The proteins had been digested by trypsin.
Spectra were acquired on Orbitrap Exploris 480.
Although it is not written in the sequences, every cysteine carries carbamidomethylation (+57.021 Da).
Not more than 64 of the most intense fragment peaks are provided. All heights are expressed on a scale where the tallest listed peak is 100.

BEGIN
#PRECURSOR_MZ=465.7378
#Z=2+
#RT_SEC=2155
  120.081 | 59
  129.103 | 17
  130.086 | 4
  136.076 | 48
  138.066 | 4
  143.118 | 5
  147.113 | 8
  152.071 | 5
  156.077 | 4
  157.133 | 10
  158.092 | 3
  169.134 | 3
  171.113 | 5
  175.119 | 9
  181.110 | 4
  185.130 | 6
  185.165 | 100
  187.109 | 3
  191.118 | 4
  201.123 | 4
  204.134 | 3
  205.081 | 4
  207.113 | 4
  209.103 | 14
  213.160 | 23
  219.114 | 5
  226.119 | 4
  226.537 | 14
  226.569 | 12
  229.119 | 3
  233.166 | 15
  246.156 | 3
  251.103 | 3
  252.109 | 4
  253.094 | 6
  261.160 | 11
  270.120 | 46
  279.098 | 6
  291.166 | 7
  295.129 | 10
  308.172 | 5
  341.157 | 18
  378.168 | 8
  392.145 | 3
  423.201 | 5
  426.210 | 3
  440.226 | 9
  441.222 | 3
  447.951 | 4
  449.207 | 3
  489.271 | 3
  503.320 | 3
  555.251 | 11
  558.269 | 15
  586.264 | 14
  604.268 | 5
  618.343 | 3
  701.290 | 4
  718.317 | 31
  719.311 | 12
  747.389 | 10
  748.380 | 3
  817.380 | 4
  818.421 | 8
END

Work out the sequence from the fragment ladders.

The precursor ion at m/z 465.7378 carries charge 2+, so its neutral mass is 929.461 Da.

y series read C-terminus first; origin at water plus a proton (19.018):
y2 270.120: +251.102 = perhaps H + N (order unknown)
y3 341.157: +71.037 = A
y4 440.226: +99.069 = V
y5 555.251: +115.025 = D
y6 718.317: +163.066 = Y
y7 817.380: +99.063 = V
End of the y ladder to MH+: 113.09 = L/I

These singly charged ions give only part of the sequence: LVYDVA[gap 251.102]. Mass does not tell L from I, so L stands for either.

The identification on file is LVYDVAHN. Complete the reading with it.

251.102 Da is HN, whose residues add up to 251.102.
Whole peptide: calculated 929.461 Da, measured 929.461.

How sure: confident
Assignments:
ion	m/z
imm. Y	136.076
internal VA-CO	143.118
internal VA	171.113
internal AH-CO	181.110
a2	185.165
internal AH	209.103
b2	213.160
internal YD-CO	251.103
y2-H2O	252.109
y2-NH3	253.094
y2	270.120
internal YD	279.098
internal VAH	308.172
y3	341.157
internal VYD	378.168
y4-NH3	423.201
y4	440.226
internal YDVA	449.207
y5	555.251
y6-NH3	701.290
y6	718.317
y7	817.380